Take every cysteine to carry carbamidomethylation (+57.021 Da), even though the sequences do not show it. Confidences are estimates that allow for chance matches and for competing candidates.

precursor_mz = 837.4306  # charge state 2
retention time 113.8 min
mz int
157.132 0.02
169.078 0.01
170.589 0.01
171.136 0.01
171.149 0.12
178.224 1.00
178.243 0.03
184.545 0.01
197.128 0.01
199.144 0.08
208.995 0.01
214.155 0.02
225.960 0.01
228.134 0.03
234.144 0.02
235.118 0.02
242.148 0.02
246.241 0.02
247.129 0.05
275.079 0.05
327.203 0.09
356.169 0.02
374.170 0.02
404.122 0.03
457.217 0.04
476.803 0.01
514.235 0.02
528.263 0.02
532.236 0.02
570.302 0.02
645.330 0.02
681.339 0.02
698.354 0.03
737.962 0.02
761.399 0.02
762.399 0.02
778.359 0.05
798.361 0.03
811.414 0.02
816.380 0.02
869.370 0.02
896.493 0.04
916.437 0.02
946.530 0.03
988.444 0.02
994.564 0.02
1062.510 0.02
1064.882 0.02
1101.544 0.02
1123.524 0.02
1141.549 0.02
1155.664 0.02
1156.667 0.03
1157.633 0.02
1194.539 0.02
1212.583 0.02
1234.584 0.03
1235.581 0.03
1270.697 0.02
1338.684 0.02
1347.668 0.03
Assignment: VVQLTAFHPFESALD
Reliability: fair, 80%
Other possibilities: nothing close
Peak identities:
* 171.149 = a(2)
* 199.144 = b(2)
* 247.129 = y(2)
* 327.203 = b(3)
* 356.169 = internal AFH
* 374.170 = internal PFE
* 457.217 = internal TAFH
* 532.236 = internal PFESA
* 762.399 = b(14)-NH3++
* 778.359 = y(7)
* 896.493 = b(8)
* 1062.510 = y(9)
* 1234.584 = y(11)
* 1235.581 = y(11) iso1
* 1338.684 = b(12)-H2O
* 1347.668 = y(12)

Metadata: Species: Arabidopsis thaliana. The sample: strain: Col-0; method: IP-MS, 140 min gradient, Orbitrap. Digested with trypsin. Fragmented by HCD.